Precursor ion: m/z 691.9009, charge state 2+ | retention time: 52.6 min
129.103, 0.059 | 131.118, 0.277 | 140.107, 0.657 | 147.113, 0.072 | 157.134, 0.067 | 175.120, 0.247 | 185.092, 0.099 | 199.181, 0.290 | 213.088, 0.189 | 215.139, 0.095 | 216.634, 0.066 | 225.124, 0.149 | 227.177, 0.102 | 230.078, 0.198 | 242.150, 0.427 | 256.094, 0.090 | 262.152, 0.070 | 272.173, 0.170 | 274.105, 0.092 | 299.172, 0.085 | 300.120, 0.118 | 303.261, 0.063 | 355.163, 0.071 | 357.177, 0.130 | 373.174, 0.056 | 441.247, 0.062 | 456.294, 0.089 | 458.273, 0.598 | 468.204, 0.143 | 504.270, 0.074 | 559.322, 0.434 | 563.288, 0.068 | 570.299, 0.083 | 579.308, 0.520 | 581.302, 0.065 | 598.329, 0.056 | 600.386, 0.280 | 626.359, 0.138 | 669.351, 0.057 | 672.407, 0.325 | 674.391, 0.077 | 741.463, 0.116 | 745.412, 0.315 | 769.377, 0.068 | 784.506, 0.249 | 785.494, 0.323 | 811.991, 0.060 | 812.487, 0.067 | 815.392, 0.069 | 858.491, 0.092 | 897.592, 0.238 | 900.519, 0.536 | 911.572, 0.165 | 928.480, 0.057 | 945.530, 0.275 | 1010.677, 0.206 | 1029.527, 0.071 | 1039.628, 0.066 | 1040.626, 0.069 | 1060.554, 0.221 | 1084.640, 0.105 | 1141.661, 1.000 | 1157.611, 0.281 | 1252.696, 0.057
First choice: IQGK(+56.03)DLLTPVSR
Reliability: 90%
Close rivals: nothing close
Modifications: propionylation on K4
Elemental formula: C61H107N17O19
Monoisotopic mass: 1381.7929 Da
Precursor mass error: -4.1 ppm
Share of listed intensity explained: 40%
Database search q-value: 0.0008
Species: Homo sapiens
Measured neutral mass: 1381.787 Da
Order not shown by the fragments: I1-Q2, P9-V10
Identified fragments: {"y1": 175.120, "b2-NH3": 225.124, "b2": 242.150, "y2": 262.152, "b3": 299.172, "GK(+56.03)D internal": 357.177, "y4-NH3": 441.247, "y4": 458.273, "y5": 559.322, "y11-H2O^2+": 626.359, "y6": 672.407, "y7": 785.494, "y8": 900.519, "y9": 1084.640, "y10": 1141.661, "y11-NH3": 1252.696}

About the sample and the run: The sample material stems from Homo sapiens. Recorded for this sample: strain: U2OS; material: cells (histone gel bands from total extract). The digestion used trypsin. Run on Q Exactive HF, fragmented with HCD.